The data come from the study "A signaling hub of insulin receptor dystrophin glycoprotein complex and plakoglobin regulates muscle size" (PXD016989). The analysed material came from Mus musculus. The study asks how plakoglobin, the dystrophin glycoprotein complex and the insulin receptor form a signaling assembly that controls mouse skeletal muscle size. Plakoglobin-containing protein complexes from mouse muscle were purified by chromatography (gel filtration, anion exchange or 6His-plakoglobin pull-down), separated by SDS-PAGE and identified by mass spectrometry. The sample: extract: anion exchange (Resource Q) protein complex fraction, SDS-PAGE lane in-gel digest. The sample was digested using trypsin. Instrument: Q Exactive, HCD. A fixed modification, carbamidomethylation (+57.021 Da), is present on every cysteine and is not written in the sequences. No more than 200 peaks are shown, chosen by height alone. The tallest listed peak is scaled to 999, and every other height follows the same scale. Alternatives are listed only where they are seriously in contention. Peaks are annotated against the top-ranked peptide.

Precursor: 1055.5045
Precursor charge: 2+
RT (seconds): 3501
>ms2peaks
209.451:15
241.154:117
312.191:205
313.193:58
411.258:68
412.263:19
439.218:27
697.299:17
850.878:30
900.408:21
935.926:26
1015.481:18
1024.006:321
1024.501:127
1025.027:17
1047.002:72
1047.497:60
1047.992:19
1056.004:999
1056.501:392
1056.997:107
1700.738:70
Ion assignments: {"241.154": "b2", "312.191": "b3", "313.193": "b3 isotope", "411.258": "b4", "412.263": "b4 isotope", "439.218": "y3", "697.299": "y5"}
Possible peptides:
- (+27.99)-VLAVNQENEKLM(+15.99)EEYEK	40%